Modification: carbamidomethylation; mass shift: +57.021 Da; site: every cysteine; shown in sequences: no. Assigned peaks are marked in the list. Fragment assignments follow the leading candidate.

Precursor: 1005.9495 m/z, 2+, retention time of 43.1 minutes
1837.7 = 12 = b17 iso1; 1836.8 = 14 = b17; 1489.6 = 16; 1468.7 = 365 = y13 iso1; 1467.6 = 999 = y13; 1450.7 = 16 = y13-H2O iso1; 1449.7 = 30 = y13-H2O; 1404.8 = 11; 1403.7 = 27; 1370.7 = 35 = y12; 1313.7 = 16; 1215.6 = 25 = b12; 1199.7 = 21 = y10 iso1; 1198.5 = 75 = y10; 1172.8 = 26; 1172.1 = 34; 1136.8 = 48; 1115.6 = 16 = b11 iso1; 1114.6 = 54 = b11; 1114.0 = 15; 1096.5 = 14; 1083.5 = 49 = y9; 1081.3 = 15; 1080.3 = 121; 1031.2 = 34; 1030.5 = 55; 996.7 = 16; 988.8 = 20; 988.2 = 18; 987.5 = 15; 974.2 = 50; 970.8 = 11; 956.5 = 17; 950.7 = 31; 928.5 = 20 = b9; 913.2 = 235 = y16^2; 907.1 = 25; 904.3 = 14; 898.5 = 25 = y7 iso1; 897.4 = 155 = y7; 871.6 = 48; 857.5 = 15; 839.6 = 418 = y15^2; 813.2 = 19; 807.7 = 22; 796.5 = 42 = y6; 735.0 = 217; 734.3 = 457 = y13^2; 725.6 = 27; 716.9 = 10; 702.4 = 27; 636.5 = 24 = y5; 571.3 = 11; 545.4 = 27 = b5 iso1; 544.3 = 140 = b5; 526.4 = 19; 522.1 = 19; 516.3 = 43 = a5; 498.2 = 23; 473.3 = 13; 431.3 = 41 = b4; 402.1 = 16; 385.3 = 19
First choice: ADFPIPGDDSVTCNSLM[+15.9949]R
Certainty: confident
Molecular formula: C83H131N23O31S2
Monoisotopic mass: 2009.8823 Da
Precursor mass error: +1.1 ppm
Matched intensity: 74%
Precursor neutral mass: 2009.884 Da

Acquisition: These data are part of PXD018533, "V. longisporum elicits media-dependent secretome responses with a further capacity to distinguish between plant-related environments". The sample derives from Verticillium longisporum. The proteins were cleaved with trypsin. Instrument: LTQ Orbitrap Velos, CID. Low-resolution MS/MS; allow 0.5 m/z on fragment masses.